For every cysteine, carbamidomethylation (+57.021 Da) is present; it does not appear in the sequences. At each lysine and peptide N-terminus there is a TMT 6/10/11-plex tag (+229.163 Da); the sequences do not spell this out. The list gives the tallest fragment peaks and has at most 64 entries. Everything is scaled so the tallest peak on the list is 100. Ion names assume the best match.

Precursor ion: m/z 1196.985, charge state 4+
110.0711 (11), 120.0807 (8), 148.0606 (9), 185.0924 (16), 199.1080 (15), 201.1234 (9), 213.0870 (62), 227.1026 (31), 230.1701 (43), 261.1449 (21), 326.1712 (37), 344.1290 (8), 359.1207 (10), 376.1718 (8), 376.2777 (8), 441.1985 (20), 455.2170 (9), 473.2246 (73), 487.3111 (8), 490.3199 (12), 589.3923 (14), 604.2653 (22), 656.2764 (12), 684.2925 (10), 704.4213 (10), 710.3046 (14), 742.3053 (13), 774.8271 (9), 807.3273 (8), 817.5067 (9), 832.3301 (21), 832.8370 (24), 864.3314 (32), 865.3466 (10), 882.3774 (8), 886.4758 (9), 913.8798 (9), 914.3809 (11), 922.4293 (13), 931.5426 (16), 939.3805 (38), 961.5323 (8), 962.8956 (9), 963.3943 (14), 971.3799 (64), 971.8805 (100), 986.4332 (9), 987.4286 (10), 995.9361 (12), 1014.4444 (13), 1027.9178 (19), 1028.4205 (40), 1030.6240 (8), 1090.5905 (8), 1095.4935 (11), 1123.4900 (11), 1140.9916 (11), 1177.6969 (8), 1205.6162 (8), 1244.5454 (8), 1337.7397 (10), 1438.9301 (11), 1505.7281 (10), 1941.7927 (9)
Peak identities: {"y1+": 148.06, "y2+": 261.14, "y3+": 376.17, "y4+": 473.22, "y5+": 604.27, "y6+": 961.53, "y8+": 1205.62, "b6+": 986.43, "b7+": 1123.49, "b9++": 656.28, "b11++": 742.31, "b13++": 864.33, "b14++": 913.88, "b15++": 971.38, "b16++": 1027.92, "y4-H2O+": 455.22, "internal-DLP": 326.17, "internal-MPD": 344.13, "internal-GGDE": 359.12, "internal-PEVD": 441.20, "immonium H": 110.07, "immonium F": 120.08, "cleaved tag": 230.17, "b14++ isotope": 914.38, "b15++ isotope": 971.88, "b6+ isotope": 987.43, "b16++ isotope": 1028.42}
Best match: FSEM[+15.9949]MDHMGGDEDVDLPEVDGADDDSQDS[+79.9663]DDEKMPDLE, probability 40%; else FSEM[+15.9949]MDHMGGDEDVDLPEVDGADDDS[+79.9663]QDSDDEKMPDLE, probability 30%; else FSEMM[+15.9949]DHMGGDEDVDLPEVDGADDDS[+79.9663]QDSDDEKMPDLE, probability 15%
Too few site-determining ions to place the modification firmly.

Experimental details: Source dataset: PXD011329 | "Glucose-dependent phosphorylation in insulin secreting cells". The sample derives from Rattus norvegicus. The proteins had been digested by trypsin. These spectra were measured on LTQ Orbitrap Elite.